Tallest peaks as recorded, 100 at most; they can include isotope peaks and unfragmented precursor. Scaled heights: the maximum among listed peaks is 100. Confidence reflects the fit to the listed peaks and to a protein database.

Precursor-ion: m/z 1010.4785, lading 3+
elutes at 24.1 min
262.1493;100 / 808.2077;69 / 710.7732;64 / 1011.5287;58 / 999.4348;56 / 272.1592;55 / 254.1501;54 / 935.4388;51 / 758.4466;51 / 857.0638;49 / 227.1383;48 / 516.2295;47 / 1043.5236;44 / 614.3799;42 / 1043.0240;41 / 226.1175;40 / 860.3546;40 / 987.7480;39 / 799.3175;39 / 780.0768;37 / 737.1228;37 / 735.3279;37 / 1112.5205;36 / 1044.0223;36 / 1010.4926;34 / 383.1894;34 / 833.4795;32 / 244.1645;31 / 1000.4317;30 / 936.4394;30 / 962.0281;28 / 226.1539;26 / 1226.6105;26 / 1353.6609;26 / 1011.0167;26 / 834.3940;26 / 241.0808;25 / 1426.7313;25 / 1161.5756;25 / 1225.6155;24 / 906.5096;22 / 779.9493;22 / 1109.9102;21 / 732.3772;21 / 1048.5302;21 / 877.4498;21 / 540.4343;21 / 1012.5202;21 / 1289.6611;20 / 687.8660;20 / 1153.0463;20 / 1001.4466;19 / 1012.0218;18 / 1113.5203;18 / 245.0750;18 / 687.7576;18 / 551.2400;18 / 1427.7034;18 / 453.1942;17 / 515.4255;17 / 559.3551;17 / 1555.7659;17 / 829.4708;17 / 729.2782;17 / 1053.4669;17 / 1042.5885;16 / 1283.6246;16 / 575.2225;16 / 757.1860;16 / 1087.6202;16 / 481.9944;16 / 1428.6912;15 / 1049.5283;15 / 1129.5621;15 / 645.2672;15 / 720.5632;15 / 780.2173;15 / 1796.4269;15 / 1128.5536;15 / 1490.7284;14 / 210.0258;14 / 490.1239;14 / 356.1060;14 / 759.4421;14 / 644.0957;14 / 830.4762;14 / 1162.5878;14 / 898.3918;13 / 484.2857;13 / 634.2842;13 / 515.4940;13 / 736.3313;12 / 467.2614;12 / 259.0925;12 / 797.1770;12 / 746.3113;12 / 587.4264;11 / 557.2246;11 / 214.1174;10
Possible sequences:
1) [Carbamidomethyl]-LTEDEEGNPQLQQHQLITVTM[Oxidation]SSDSR, probability 75%
Ions assigned: y2 at 262.1493 | y9 at 999.4348 | b2 at 272.1592 | b2-18 at 254.1501 | y9-64 at 935.4388 | b4 at 516.2295 | y18^2 M+1 at 1043.5236 | y18^2 at 1043.0240 | y7 at 799.3175 | y7-64 at 735.3279 | y10 at 1112.5205 | y18^2 M+2 at 1044.0223 | b3-18 at 383.1894 | a2 at 244.1645 | y9 M+1 at 1000.4317 | y9-64 M+1 at 936.4394 | y11 M+1 at 1226.6105 | y12 at 1353.6609 | y18-64^2 at 1011.0167 | y8-64 at 834.3940 | y13-64 at 1426.7313 | y11 at 1225.6155 | int. PQLQQH at 732.3772 | y10-64 at 1048.5302 | y12-64 at 1289.6611 | y10 M+1 at 1113.5203 | y5 at 551.2400 | b22^2 at 1283.6246 | y10-64 M+1 at 1049.5283 | b5 at 645.2672 | y20^2 at 1128.5536 | y13 at 1490.7284 | y8 at 898.3918 | y7-64 M+1 at 736.3313 | int. PQLQ at 467.2614

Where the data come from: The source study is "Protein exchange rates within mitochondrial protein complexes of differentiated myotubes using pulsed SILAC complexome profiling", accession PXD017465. Organism of origin: Mus musculus. Experimental condition: strain: C2C12; material: differentiated myotubes, mitochondrial fraction; treatment: pulsed SILAC heavy arginine and lysine; time: 6 hours labelling. Cleaved with trypsin. Acquisition details: instrument Q Exactive, fragmentation HCD.